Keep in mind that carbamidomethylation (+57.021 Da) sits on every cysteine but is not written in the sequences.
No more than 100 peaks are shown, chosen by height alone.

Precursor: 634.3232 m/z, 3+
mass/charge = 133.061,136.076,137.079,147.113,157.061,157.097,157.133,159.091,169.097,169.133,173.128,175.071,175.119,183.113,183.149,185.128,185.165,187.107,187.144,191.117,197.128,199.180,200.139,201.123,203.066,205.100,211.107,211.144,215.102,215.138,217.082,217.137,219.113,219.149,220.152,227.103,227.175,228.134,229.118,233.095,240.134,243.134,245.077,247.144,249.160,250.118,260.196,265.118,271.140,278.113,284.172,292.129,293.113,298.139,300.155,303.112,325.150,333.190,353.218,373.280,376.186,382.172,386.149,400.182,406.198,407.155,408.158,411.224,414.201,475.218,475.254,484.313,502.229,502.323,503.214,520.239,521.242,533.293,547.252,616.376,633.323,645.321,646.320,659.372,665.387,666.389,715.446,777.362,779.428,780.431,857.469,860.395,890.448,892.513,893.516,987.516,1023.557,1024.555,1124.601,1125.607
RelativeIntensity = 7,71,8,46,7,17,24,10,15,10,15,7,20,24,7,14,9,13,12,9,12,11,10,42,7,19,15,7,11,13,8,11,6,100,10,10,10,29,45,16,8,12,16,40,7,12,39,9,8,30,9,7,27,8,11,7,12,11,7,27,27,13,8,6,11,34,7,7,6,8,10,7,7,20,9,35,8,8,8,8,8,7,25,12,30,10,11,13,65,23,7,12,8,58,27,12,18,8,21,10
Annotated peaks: imm(Y) 136.076 | imm(Y) 13C 137.079 | y1 147.113 | y3^2 187.144 | IL-28 internal 199.180 | LN-28 internal 200.139 | VE-28 internal 201.123 | MT-28 internal 205.100 | VE-18 internal 211.107 | EI-28 internal 215.138 | a2 219.149 | a2 13C 220.152 | IL internal 227.175 | LN internal 228.134 | VE internal 229.118 | MT internal 233.095 | EI internal 243.134 | b2 247.144 | NY-28 internal 250.118 | y2 260.196 | YE-28 internal 265.118 | VNG internal 271.140 | NY internal 278.113 | YE internal 293.113 | NGM internal 303.112 | y3 373.280 | b3 376.186 | EVNG internal 400.182 | YEI internal 406.198 | NYE internal 407.155 | NYE internal 13C 408.158 | b4 475.254 | y4-18 484.313 | y4 502.323 | LNYE internal 520.239 | LNYE internal 13C 521.242 | b6 646.320 | y5 665.387 | y5 13C 666.389 | b7 777.362 | y6 779.428 | y6 13C 780.431 | b8-18 860.395 | y7 892.513 | y7 13C 893.516 | y8 1023.557 | y8 13C 1024.555 | y9 1124.601 | y9 13C 1125.607
Possible sequences:
1) FVEVNGMTMLNYEILK | 99%
Elemental formula: C86H137N19O25S2
Theoretical neutral mass: 1899.9474 Da
Precursor error: +0.2 ppm
Matched intensity: 69%
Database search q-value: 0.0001
Organism: Acetivibrio thermocellus
Observed mass: 1899.948 Da
Stretches of unproven order: F1-V2, N5-G6

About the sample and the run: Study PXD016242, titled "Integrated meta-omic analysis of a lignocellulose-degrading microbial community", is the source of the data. Cleavage enzyme: trypsin. Fragmentation was carried out by HCD, with Q Exactive as the instrument.